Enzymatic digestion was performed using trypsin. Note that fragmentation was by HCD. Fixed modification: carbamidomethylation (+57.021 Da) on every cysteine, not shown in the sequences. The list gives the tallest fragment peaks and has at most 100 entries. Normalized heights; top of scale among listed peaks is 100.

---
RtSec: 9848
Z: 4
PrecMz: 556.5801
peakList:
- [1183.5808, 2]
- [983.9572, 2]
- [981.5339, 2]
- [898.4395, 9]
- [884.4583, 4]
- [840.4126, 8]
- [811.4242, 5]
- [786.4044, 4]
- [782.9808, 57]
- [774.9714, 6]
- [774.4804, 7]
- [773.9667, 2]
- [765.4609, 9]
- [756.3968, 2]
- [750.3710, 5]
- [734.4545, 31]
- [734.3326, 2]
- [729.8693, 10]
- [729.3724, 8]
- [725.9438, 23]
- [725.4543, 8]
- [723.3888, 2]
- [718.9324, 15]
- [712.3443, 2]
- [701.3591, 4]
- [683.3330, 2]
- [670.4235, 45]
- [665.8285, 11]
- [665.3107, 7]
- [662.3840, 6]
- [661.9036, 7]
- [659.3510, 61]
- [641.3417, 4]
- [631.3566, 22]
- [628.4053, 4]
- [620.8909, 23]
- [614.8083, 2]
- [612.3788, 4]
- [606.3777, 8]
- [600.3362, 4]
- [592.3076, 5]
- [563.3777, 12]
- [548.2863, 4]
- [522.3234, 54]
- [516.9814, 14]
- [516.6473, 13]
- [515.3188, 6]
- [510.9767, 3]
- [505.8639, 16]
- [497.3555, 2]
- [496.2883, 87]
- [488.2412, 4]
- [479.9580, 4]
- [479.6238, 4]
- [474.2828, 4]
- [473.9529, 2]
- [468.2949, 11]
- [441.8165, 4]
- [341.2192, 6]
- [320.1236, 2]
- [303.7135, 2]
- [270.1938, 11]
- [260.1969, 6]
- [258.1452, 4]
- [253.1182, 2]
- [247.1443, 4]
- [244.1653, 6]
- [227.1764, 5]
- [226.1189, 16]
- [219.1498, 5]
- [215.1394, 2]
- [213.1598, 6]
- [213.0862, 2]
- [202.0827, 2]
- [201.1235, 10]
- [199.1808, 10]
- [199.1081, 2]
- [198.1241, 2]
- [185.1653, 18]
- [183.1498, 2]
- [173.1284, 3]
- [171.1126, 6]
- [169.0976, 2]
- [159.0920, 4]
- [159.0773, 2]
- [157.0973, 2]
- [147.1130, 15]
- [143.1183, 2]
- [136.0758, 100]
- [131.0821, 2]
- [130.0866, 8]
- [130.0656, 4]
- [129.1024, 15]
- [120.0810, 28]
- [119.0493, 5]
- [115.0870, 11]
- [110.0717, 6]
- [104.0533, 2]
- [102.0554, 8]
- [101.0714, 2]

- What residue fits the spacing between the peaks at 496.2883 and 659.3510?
  That is a gap of 163.0627, so it matches tyrosine (Y) (residue mass 163.0633).

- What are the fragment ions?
  147.11  y1 +K
505.86  y8++
563.38  y9++ +D
620.89  y10++ +D
670.42  y11++ +V
734.45  y12++ +Q
782.98  y13++ +P
522.32  y13+++
270.19  b2 +RL
496.29  b4 +PE
659.35  b5 +Y
884.46  b7 +PQ
129.10  y1-H2O
130.09  y1-NH3
497.36  y8-NH3++
612.38  y10-NH3++
725.45  y12-H2O++
725.94  y12-NH3++
641.34  b5-H2O
468.29  a4
631.36  a5
185.17  internal LV-CO
198.12  internal PQ-CO
199.18  internal LL-CO
213.16  internal LV
226.12  internal PQ
227.18  internal LL
101.07  Q immonium
102.06  E immonium
136.08  Y immonium

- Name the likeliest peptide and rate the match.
  1. RLPEYPQVDDLLLRRLVK - very high, 99%

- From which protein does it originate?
  Translation initiation factor eIF2B subunit delta (EIF2B4, Q9UI10), residues 143 to 160.

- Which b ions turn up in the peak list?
  b2, b4, b5 and b7.